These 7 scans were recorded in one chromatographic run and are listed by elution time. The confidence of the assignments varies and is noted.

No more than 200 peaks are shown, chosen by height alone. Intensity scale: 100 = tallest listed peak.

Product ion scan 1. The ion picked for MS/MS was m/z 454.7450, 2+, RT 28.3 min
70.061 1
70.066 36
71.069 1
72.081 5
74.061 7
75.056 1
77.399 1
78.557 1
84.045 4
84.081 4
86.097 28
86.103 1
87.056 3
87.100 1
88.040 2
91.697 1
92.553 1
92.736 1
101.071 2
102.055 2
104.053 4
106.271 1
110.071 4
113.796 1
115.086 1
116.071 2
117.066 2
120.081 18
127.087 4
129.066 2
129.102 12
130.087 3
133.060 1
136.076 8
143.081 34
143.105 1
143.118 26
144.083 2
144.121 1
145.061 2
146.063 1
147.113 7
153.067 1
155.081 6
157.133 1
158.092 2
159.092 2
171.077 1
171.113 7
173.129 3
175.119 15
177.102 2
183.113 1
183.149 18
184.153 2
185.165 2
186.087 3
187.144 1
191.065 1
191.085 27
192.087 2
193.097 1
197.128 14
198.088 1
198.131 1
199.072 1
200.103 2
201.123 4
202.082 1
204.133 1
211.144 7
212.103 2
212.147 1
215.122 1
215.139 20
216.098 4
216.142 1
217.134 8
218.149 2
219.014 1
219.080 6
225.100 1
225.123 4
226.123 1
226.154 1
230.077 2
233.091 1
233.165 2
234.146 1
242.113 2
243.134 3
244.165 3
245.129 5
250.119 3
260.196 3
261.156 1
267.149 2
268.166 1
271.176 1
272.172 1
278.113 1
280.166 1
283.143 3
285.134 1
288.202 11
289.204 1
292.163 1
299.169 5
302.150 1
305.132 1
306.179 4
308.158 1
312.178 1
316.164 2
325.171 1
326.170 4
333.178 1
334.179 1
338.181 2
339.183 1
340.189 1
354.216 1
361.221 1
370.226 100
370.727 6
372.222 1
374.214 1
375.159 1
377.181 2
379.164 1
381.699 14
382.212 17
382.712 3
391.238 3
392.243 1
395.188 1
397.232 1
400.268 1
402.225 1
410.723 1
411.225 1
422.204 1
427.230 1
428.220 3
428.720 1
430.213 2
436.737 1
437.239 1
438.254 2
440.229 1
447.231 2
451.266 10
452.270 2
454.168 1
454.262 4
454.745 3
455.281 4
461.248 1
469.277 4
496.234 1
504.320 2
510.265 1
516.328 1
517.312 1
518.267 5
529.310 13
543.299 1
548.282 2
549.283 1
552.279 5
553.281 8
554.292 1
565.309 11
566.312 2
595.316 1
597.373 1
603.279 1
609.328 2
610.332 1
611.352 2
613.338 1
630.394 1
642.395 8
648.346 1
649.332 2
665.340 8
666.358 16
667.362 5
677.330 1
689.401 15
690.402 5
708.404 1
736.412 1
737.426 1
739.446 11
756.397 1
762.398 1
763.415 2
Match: ELTNYLR (probable, 85%)
Error: -1.0 ppm | Explained intensity: 21% | Precursor neutral mass: 907.475 Da | Residues whose order the peaks leave open: E1-L2
Matched peaks: 74.061 imm(T), 84.045 imm(E-H2O), 86.097 imm(L/I), 87.056 imm(N), 87.100 imm(L/I) isotope, 102.055 a1, 136.076 imm(Y), 158.092 y1-NH3, 175.119 y1, 215.139 a2, 216.142 a2 isotope, 225.123 b2-H2O, 243.134 b2, 271.176 y2-NH3, 288.202 y2, 289.204 y2 isotope, 325.171 y5-NH3++, 326.170 b3-H2O, 451.266 y3, 452.270 y3 isotope, 454.745 precursor++, 548.282 y4-NH3, 549.283 y4-NH3 isotope, 565.309 y4, 566.312 y4 isotope, 603.279 b5-H2O, 648.346 y5-H2O, 649.332 y5-NH3, 666.358 y5, 667.362 y5 isotope

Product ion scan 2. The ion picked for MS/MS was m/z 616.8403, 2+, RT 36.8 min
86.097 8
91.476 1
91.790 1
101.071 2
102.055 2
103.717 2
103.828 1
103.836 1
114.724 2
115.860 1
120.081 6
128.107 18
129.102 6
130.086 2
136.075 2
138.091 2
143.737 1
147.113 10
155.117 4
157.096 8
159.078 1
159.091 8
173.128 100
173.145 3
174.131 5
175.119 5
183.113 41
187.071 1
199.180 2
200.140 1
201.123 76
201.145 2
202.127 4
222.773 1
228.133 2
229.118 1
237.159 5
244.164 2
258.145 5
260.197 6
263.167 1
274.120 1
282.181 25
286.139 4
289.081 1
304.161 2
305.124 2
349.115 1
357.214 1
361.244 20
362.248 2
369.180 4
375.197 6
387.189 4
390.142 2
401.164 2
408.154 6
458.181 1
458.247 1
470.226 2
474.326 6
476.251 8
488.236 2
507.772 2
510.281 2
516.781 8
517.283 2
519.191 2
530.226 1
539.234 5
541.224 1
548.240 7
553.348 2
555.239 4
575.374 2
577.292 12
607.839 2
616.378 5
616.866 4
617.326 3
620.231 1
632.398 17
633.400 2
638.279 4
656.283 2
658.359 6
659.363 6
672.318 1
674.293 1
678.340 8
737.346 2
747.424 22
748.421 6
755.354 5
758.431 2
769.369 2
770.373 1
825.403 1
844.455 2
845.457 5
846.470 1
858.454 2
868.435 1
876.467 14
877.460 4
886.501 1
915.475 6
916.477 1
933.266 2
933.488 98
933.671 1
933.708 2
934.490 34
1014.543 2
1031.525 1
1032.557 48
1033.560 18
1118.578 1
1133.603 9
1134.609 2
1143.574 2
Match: no peptide assigned
Precursor neutral mass: 1231.666 Da

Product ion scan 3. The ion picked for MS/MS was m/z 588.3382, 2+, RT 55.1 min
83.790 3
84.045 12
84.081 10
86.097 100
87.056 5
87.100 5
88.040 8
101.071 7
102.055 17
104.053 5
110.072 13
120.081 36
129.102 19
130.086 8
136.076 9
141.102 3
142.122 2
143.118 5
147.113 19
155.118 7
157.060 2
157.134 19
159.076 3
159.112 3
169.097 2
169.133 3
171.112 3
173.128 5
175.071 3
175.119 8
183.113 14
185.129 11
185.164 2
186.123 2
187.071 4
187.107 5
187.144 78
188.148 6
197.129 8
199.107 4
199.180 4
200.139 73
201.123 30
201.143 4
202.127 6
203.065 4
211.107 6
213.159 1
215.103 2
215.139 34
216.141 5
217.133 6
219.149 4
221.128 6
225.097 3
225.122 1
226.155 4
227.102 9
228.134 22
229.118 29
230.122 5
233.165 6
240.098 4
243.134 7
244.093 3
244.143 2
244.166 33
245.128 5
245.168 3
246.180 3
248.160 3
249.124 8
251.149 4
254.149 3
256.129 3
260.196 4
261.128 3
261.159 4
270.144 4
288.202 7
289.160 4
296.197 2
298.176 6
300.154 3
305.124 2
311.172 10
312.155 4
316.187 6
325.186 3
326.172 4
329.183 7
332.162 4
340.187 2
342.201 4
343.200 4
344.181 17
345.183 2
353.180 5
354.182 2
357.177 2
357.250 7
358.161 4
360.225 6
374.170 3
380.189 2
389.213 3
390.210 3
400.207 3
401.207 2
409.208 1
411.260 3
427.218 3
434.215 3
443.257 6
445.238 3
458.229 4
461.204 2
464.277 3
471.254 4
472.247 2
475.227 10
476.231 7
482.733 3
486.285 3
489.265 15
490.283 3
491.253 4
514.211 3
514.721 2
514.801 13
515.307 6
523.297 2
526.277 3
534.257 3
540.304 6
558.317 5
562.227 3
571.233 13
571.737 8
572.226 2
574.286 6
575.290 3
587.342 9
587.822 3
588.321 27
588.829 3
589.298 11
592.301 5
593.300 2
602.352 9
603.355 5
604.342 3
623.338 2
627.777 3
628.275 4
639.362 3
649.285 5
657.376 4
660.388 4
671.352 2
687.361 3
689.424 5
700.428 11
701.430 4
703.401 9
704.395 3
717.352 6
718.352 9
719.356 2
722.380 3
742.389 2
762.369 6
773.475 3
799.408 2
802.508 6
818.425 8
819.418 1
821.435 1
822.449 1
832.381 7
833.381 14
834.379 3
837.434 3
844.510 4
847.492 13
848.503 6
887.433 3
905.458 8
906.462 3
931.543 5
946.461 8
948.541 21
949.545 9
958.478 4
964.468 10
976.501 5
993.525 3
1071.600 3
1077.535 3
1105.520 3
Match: NLTFITELPK (probable, 85%)
Error: +1.8 ppm | Explained intensity: 34% | Precursor neutral mass: 1174.662 Da | Residues whose order the peaks leave open: N1-L2, I5-E7
Matched peaks: 84.045 imm(E-H2O), 84.081 imm(K-NH3), 86.097 imm(L/I), 87.056 a1, 87.100 imm(L/I) isotope, 102.055 imm(E), 120.081 imm(F), 129.102 y1-H2O, 130.086 y1-NH3, 147.113 y1, 200.139 a2, 201.143 a2 isotope, 211.107 b2-NH3, 226.155 y2-H2O, 228.134 b2, 244.166 y2, 245.168 y2 isotope, 311.172 b3-H2O, 312.155 b3-NH3, 326.172 ITE-H2O internal, 329.183 b3, 340.187 ELP internal, 342.201 y6-NH3++, 344.181 ITE internal, 345.183 ITE internal isotope, 357.250 y3, 491.253 FITE internal, 700.428 y6, 701.430 y6 isotope, 819.418 b7, 847.492 y7, 948.541 y8, 949.545 y8 isotope
Probable second peptide in the scan: TITLEVEASDTIENVK, 3+, precursor 587.98. Ions: 215.139 b2, 246.180 y2, 316.187 b3, 360.225 y3, 489.265 y4, 558.317 b5, 602.352 y5, 703.401 y6, 818.425 y7, 905.458 y8, 976.501 y9

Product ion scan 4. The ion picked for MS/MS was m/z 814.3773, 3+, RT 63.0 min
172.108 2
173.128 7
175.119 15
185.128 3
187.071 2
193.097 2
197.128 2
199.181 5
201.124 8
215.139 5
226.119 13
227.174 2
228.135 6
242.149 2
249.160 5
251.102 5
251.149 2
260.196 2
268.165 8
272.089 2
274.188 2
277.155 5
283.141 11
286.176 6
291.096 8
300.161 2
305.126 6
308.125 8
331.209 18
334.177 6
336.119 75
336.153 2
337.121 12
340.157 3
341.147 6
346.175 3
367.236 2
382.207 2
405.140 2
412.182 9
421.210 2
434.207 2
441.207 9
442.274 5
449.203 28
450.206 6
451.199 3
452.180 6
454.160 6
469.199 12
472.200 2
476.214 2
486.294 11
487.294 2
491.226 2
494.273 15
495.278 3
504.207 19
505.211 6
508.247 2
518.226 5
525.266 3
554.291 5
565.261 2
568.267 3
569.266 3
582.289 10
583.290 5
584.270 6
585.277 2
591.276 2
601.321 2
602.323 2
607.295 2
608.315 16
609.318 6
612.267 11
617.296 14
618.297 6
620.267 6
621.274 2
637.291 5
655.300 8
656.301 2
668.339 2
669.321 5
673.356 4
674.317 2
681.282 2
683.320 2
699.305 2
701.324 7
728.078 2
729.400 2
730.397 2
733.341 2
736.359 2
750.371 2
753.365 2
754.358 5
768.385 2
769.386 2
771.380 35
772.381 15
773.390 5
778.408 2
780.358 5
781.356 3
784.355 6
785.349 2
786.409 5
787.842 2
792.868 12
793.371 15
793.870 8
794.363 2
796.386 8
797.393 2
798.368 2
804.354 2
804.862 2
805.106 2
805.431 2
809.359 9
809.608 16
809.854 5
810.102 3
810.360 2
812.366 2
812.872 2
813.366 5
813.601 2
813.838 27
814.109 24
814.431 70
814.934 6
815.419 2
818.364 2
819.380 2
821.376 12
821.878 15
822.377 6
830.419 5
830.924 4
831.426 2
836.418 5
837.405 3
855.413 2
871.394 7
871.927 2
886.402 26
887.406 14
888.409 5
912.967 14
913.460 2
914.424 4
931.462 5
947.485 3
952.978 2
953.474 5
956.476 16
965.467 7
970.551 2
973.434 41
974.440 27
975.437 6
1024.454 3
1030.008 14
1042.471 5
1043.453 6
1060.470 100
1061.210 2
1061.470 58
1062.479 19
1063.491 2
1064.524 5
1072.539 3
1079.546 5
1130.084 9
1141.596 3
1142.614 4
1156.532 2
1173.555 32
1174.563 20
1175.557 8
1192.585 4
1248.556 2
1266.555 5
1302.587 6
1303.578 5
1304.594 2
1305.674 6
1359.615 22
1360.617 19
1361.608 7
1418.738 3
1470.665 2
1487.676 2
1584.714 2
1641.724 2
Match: unassigned
Precursor neutral mass: 2440.110 Da
Part of the spectrum fits: AITVFSPDGHLLQVEYAQEAVR, 3+, precursor 815.09. Ions: 175.119 y1, 185.128 b2, 274.188 y2, 286.176 b3, 602.323 y5, 831.426 b8, 965.467 y8, 1305.674 y11

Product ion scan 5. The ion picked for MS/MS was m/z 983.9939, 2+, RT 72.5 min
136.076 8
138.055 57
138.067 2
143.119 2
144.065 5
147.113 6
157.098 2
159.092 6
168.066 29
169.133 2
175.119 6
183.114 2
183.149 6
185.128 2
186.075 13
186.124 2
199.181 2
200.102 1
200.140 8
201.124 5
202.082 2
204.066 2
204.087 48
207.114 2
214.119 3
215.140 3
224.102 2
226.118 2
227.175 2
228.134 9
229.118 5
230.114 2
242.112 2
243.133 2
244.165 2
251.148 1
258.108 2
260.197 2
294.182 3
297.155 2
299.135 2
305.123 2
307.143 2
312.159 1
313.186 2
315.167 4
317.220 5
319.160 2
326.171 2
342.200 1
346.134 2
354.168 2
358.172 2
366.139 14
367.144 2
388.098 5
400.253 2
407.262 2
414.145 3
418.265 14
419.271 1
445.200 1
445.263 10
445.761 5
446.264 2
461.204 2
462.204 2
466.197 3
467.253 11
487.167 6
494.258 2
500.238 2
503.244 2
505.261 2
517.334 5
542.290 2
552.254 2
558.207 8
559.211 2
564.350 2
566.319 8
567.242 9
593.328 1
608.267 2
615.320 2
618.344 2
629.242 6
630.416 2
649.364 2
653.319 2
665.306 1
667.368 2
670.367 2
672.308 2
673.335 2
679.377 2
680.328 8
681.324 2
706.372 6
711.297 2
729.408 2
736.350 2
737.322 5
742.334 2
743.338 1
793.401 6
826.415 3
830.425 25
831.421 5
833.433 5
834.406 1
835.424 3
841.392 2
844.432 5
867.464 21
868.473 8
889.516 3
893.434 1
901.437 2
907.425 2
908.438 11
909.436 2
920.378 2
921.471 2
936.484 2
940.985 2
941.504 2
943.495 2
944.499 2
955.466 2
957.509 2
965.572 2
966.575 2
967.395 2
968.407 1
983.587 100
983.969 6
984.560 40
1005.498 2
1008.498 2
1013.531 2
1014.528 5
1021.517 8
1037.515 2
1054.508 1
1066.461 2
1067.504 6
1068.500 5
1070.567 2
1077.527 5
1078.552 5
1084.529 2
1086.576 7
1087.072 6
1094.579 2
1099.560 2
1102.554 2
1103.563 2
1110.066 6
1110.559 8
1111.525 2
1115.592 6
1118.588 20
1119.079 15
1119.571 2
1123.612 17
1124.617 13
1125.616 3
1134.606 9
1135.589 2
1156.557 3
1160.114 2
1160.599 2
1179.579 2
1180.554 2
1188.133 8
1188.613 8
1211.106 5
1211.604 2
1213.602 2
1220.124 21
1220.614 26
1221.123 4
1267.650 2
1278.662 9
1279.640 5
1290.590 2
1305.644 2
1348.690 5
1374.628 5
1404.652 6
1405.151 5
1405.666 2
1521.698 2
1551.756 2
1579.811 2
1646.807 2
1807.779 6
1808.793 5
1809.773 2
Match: NLSTSWYTAIPDIDVSGK (probable, 90%)
Error: +2.5 ppm | Explained intensity: 10% | Precursor neutral mass: 1965.973 Da | Residues whose order the peaks leave open: N1-L2, T8-A9, P11-D12, D14-G17
Matched peaks: 136.076 imm(Y), 147.113 y1, 159.092 imm(W), 186.124 y2-H2O, 200.140 a2, 228.134 b2, 297.155 b3-H2O, 315.167 b3, 503.244 b5, 505.261 y5, 618.344 y6, 672.308 b6-NH3, 830.425 y8, 831.421 y8 isotope, 943.495 y9, 944.499 y9 isotope, 1115.592 y11, 1278.662 y12, 1551.756 y14

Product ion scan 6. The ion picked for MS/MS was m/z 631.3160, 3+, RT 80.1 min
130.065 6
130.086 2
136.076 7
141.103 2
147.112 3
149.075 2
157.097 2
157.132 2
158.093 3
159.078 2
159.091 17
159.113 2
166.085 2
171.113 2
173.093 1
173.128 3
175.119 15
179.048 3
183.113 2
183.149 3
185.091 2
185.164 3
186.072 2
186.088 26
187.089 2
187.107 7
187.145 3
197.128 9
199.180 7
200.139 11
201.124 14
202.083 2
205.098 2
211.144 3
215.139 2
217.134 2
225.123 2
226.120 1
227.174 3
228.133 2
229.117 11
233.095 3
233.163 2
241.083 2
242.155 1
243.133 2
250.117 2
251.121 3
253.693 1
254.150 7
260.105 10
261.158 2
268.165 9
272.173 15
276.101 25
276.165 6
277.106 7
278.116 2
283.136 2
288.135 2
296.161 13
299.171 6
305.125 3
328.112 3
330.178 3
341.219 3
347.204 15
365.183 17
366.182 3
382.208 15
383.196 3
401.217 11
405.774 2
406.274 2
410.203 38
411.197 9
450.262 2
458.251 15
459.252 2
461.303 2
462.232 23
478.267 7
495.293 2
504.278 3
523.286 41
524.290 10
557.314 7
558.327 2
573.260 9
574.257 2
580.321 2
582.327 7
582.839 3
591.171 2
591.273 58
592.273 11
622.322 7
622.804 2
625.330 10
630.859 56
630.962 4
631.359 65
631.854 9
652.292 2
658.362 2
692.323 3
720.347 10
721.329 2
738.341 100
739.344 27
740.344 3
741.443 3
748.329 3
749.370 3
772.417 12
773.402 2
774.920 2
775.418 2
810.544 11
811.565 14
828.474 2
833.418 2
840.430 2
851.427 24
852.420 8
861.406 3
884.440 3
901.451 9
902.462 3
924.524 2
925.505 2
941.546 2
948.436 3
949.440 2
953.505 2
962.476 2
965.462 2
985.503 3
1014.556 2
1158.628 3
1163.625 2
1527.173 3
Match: VSNYVEWIENTVWPR (probable, 90%)
Error: -0.1 ppm | Explained intensity: 11% | Precursor neutral mass: 1890.926 Da | Residues whose order the peaks leave open: V1-S2, N3-E6
Matched peaks: 136.076 imm(Y), 158.093 y1-NH3, 159.091 imm(W), 159.113 a2, 175.119 y1, 187.107 b2, 272.173 y2, 283.136 b3-H2O, 458.251 y3, 459.252 y3 isotope, 557.314 y4, 658.362 y5, 692.323 b6, 772.417 y6, 884.440 y7-NH3, 901.451 y7, 902.462 y7 isotope, 1014.556 y8

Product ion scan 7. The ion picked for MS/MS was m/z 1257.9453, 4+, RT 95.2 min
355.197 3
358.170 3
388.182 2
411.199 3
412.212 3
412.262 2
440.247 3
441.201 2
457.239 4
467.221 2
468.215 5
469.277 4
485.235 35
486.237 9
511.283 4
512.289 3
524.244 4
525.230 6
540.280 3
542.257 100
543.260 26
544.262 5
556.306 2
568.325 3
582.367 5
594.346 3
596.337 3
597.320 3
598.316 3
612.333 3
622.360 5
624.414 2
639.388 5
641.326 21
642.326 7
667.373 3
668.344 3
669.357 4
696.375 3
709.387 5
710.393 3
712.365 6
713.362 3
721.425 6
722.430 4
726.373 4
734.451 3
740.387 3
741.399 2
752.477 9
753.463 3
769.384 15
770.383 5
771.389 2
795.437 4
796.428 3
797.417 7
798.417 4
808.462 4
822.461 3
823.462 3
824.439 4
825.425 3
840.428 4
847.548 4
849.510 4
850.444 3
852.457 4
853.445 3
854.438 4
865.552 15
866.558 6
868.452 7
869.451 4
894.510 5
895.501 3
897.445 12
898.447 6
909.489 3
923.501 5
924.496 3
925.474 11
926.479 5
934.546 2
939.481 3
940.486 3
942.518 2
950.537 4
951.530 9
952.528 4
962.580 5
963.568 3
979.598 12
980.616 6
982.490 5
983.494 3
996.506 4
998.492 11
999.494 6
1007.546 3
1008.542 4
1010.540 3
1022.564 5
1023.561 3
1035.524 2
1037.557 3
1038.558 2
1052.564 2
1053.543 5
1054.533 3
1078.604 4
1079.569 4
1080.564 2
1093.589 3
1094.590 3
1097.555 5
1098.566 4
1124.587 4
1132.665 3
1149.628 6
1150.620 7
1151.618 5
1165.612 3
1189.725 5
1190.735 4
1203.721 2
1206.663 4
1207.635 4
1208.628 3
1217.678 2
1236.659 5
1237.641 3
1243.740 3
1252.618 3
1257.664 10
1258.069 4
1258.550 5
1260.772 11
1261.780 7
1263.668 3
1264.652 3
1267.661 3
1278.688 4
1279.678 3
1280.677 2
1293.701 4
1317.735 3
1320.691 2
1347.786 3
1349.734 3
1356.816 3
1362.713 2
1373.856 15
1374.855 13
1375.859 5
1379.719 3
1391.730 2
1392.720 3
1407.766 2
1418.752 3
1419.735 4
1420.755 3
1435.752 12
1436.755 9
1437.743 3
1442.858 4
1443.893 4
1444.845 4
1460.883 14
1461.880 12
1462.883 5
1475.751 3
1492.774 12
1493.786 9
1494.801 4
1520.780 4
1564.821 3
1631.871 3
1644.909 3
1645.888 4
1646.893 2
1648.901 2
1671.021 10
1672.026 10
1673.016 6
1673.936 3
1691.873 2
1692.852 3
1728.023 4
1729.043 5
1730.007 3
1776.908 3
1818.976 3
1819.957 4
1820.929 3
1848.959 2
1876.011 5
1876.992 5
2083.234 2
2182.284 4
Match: unknown
Precursor neutral mass: 5027.752 Da

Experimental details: Source species: Psylliodes chrysocephalus. Sample conditions: material: whole body, adult females (pool of 4). The enzyme used for digestion was trypsin. Tandem mass spectra were obtained on Q Exactive by means of HCD fragmentation.